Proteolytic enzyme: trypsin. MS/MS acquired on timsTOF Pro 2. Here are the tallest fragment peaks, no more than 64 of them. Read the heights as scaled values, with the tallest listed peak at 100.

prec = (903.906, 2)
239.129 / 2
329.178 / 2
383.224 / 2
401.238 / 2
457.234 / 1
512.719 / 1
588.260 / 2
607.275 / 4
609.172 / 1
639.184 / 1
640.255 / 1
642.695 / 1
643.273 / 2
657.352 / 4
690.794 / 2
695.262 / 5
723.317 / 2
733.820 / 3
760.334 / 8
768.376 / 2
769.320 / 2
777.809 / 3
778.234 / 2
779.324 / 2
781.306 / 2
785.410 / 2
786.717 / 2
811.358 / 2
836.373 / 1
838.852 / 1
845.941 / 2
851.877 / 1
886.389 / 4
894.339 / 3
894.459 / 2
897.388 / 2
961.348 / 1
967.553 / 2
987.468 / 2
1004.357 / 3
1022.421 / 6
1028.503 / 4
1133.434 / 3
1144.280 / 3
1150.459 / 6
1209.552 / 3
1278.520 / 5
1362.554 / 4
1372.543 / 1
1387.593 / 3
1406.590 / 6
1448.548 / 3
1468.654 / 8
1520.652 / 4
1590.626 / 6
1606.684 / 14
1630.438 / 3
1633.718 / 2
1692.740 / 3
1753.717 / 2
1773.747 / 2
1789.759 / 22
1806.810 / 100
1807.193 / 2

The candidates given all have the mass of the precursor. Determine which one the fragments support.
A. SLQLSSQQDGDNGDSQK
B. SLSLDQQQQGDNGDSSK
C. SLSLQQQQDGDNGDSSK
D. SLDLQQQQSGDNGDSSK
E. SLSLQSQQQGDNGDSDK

Answer: C

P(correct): 0.99
Marked peaks:
1806.81 → parent
1606.68 → y15
1468.65 → b14-H2O
760.33 → y14++
1022.42 → y10
1150.46 → y11
1406.59 → y13
1278.52 → y12
607.28 → y6
657.35 → b6
1028.50 → b9
894.34 → y9
1133.43 → y11-NH3
779.32 → y8
785.41 → b7
383.22 → b4-H2O
401.24 → b4
768.38 → b7-NH3
851.88 → y16-NH3++